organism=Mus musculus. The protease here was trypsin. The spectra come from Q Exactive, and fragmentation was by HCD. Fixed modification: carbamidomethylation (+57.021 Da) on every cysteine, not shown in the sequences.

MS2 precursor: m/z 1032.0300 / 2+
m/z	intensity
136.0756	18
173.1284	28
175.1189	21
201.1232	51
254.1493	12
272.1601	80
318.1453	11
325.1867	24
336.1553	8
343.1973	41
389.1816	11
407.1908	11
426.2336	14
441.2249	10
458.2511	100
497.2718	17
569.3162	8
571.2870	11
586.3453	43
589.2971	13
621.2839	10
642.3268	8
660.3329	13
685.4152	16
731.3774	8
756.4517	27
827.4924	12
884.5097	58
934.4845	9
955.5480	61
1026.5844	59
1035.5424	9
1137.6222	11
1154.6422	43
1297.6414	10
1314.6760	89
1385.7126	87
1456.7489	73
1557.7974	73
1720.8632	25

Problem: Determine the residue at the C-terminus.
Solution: Arginine, i.e. R.

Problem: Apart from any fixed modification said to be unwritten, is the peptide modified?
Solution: No, none to report.

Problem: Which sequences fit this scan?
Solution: SLAAYTAACQAAGAAVKPWR
Certainty: 99%

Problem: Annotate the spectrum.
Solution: 458.2511 (y(3)+) | 1314.6760 (y(12)+) | 1385.7126 (y(13)+) | 272.1601 (b(3)+) | 1456.7489 (y(14)+) | 1557.7974 (y(15)+) | 955.5480 (y(9)+) | 1026.5844 (y(10)+) | 884.5097 (y(8)+) | 201.1232 (b(2)+) | 1154.6422 (y(11)+) | 586.3453 (y(4)+) | 343.1973 (b(4)+) | 173.1284 (a(2)+) | 756.4517 (y(6)+) | 1720.8632 (y(16)+) | 325.1867 (b(4)-H2O+) | 175.1189 (y(1)+) | 136.0756 (imm Y) | 685.4152 (y(5)+) | 589.2971 (b(6)-H2O+) | 660.3329 (b(7)-H2O+) | 254.1493 (b(3)-H2O+) | 827.4924 (y(7)+) | 318.1453 (internal-AYT-H2O) | 407.1908 (internal-AAYT) | 1137.6222 (y(11)-NH3+) | 1297.6414 (y(12)-NH3+) | 441.2249 (y(3)-NH3+) | 731.3774 (b(8)-H2O+) | 336.1553 (internal-AYT) | 569.3162 (y(4)-NH3+)

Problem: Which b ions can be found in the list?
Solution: b2, b3 and b4.

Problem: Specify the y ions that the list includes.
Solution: y1, y3, y4, y5, y6, y7, y8, y9, y10, y11, y12, y13, y14, y15 and y16.

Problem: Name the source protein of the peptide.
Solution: Mucin-2 (Fcgbp, E9Q9C6), residues 2271 to 2290; it is shared, with other genes numbering 1.